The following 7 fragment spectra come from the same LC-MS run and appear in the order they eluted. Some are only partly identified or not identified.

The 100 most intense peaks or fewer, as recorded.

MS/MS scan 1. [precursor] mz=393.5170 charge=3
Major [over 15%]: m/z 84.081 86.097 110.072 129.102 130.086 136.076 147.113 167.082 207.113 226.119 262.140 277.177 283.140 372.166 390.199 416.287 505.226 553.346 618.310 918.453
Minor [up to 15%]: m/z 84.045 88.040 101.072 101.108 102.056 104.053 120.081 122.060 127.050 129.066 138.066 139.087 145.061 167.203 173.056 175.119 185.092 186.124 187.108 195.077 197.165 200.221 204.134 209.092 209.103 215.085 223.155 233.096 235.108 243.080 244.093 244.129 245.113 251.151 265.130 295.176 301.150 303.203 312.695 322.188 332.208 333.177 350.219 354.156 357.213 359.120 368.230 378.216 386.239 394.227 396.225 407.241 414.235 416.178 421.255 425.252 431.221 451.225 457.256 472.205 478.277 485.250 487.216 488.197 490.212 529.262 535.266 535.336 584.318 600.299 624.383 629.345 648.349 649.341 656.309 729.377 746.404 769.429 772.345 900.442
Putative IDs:
1. EMGDKIN[+0.9840]GADK (very high)
Formula: C47H79N13O20S; Explained intensity: 49%; Residues the ladder does not order: E1-M2
Assigned peaks: [(129.102, "y1-H2O"), (505.226, "y5"), (84.081, "immonium K-NH3"), (618.310, "y6"), (390.199, "y4"), (86.097, "immonium L/I"), (147.113, "y1"), (262.140, "y2"), (130.086, "y1-NH3"), (918.453, "y9"), (104.053, "immonium M"), (746.404, "y7"), (414.235, "GDKI internal"), (84.045, "immonium E-H2O"), (244.129, "y2-H2O"), (359.120, "N[+0.9840]GAD internal"), (233.096, "a2"), (600.299, "y6-H2O"), (333.177, "y3"), (243.080, "b2-H2O"), (102.056, "a1"), (488.197, "y5-NH3"), (900.442, "y9-H2O"), (487.216, "y5-H2O"), (301.150, "GDK internal"), (244.093, "N[+0.9840]GA internal"), (729.377, "y7-NH3"), (357.213, "DKI internal"), (88.040, "immonium D"), (101.108, "immonium K"), (245.113, "y2-NH3"), (431.221, "y8++"), (656.309, "b6-H2O")]

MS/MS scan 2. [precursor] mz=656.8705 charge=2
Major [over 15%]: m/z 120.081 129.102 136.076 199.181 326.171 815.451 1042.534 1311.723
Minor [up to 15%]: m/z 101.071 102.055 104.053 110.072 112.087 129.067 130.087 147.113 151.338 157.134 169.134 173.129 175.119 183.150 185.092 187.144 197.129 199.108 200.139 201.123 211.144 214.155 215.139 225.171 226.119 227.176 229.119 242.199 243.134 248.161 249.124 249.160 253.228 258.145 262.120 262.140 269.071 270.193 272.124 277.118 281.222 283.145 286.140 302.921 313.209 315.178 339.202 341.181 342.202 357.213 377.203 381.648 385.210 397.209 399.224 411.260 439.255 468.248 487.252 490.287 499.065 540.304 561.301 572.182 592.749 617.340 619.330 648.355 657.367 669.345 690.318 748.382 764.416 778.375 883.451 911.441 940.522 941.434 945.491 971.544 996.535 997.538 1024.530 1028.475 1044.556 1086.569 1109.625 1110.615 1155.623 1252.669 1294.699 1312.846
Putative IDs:
1. RLPSYMYIIR isolated at M+1 (high)
Formula: C61H98N16O14S; Explained intensity: 35%; Residues the ladder does not order: S4-Y5
Assigned peaks: [(1311.723, "precursor"), (136.076, "immonium Y"), (1042.534, "y8"), (175.119, "y1"), (911.441, "b7"), (104.053, "immonium M"), (748.382, "b6"), (112.087, "immonium R-NH3"), (1024.530, "b8"), (1155.623, "y9"), (996.535, "a8"), (945.491, "y7"), (883.451, "a7"), (617.340, "b5"), (242.199, "a2"), (270.193, "b2"), (997.538, "a8 13C")]

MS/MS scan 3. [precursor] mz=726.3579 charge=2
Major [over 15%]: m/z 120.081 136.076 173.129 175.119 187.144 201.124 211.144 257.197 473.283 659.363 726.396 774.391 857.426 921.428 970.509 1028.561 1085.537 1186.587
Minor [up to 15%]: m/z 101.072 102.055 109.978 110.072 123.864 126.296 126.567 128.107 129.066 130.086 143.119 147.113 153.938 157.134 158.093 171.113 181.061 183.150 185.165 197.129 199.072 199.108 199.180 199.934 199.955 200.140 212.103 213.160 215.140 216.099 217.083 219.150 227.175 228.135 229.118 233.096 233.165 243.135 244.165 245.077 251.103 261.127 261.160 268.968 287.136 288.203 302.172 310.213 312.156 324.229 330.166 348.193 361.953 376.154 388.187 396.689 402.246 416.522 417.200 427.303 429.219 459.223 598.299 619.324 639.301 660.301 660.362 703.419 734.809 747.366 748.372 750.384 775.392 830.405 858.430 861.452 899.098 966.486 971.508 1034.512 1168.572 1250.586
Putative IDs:
1. SITDLM[+15.9949]DWANLR isolated at M+1 (very high)
Formula: C62H99N17O21S; Explained intensity: 54%; Residues the ladder does not order: S1-I2
Assigned peaks: [(173.129, "a2"), (659.363, "y5"), (774.391, "y6"), (1186.587, "y10-CH4SO"), (857.426, "y7-CH4SO"), (201.124, "b2"), (1085.537, "y9-CH4SO"), (970.509, "y8-CH4SO"), (473.283, "y4"), (175.119, "y1"), (921.428, "y7"), (402.246, "y3"), (1034.512, "y8"), (1250.586, "y10"), (971.508, "y8-CH4SO 13C"), (660.362, "y5 13C"), (302.172, "b3"), (417.200, "b4"), (312.156, "ITD-H2O internal"), (158.093, "y1-NH3"), (330.166, "ITD internal"), (288.203, "y2"), (858.430, "y7-CH4SO 13C"), (376.154, "DLM[+15.9949] internal"), (775.392, "y6 13C")]

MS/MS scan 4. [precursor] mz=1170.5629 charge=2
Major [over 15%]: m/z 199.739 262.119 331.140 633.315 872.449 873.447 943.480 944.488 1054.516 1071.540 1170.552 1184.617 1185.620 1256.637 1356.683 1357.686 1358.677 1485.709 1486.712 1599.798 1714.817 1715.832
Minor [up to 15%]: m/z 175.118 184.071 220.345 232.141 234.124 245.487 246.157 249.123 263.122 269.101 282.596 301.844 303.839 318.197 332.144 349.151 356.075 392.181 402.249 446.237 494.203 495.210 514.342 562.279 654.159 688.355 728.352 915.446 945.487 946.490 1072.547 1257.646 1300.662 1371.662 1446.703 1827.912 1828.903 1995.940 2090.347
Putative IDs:
1. NFSYIDLEGDLQAPSIEEAAR isolated at M+2 (very high)
Formula: C102H156N26O37; Explained intensity: 63%; Residues the ladder does not order: N1-F2, Y4-L7, G9-D10, P14-S15, I16-E17, E18-A19
Assigned peaks: [(872.449, "y8"), (331.140, "b3-H2O"), (943.480, "y9"), (1184.617, "y11"), (1356.683, "y13"), (1357.686, "y13 13C"), (1071.540, "y10"), (1486.712, "y14 13C"), (262.119, "b2"), (1185.620, "y11 13C"), (1485.709, "y14"), (1054.516, "y10-NH3"), (944.488, "y9 13C"), (873.447, "y8 13C"), (494.203, "b4-H2O"), (175.118, "y1"), (234.124, "a2"), (446.237, "y4"), (945.487, "y9 13C2"), (392.181, "YID internal"), (1072.547, "y10 13C"), (688.355, "y6"), (349.151, "b3"), (246.157, "y2"), (946.490, "y9 13C3"), (495.210, "b4-H2O 13C"), (263.122, "b2 13C"), (332.144, "b3-H2O 13C")]

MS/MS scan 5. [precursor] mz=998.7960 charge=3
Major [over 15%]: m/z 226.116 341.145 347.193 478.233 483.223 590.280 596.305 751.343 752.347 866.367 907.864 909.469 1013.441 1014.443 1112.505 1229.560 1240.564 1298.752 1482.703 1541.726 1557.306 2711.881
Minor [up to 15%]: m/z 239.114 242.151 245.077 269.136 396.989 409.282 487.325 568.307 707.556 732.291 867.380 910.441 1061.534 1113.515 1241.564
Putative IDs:
1. EDFPQDPQEQLWGAIGAVFN[+0.9840]SWMAEK (high)
Formula: C136H192N32O43S; Explained intensity: 64%; Residues the ladder does not order: E1-D2, F3-D6, P7-I15, G16-A17, S21-W22, A24-K26
Assigned peaks: [(751.343, "y6"), (1013.441, "y8"), (1240.564, "y11"), (341.145, "PQD internal"), (866.367, "y7"), (347.193, "y3"), (1112.505, "y9"), (483.223, "PQEQ internal"), (1014.443, "y8 13C"), (478.233, "y4"), (752.347, "y6 13C"), (596.305, "PQEQL internal"), (732.291, "b6"), (245.077, "b2"), (242.151, "QL internal"), (1241.564, "y11 13C"), (1113.515, "y9 13C")]

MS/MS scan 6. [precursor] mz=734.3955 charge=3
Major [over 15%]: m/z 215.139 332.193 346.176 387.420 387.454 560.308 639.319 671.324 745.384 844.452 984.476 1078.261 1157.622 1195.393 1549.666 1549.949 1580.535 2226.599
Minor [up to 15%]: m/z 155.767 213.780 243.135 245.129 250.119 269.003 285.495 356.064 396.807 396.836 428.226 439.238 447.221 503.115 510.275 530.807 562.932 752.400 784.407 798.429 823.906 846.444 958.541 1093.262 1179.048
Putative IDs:
1. ELPFTPPM[+15.9949]LAELVNAIDGQK isolated at M+2 (high)
Formula: C99H159N23O31S; Explained intensity: 34%; Residues the ladder does not order: E1-L2, P3-L9, A10-L12, N14-A15, G18-K20
Assigned peaks: [(745.384, "y7"), (844.452, "y8"), (332.193, "y3"), (346.176, "PFT internal"), (560.308, "y5"), (1157.622, "y11"), (215.139, "a2"), (447.221, "y4"), (243.135, "b2")]

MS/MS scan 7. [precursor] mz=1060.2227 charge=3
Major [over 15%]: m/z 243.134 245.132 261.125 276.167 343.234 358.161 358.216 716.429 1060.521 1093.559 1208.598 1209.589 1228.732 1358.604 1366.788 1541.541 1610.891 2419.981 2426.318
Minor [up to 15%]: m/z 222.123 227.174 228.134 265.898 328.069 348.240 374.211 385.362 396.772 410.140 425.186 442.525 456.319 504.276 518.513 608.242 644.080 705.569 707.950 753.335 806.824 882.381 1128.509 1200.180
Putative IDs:
1. MLLEDYSQDVLMLM[+15.9949]LHASALGLPYLPVK isolated at M+2 (very low)
2. MLLEDYSQDVLM[+15.9949]LMLHASALGLPYLPVK isolated at M+2 (very low)
The peaks do not settle the modification site.
Assigned peaks, assuming the first: [(343.234, "y3"), (245.132, "b2"), (716.429, "y6"), (358.161, "LED internal"), (1228.732, "y12"), (358.216, "b3"), (456.319, "y4"), (374.211, "LM[+15.9949]L internal")]

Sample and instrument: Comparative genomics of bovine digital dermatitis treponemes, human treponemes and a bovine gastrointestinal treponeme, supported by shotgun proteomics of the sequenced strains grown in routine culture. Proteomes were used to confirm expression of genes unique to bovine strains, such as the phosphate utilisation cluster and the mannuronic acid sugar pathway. Sample conditions: organism: Treponema phagedenis; material: cell pellet. Protease for the digest: trypsin. Acquisition was done on Q Exactive.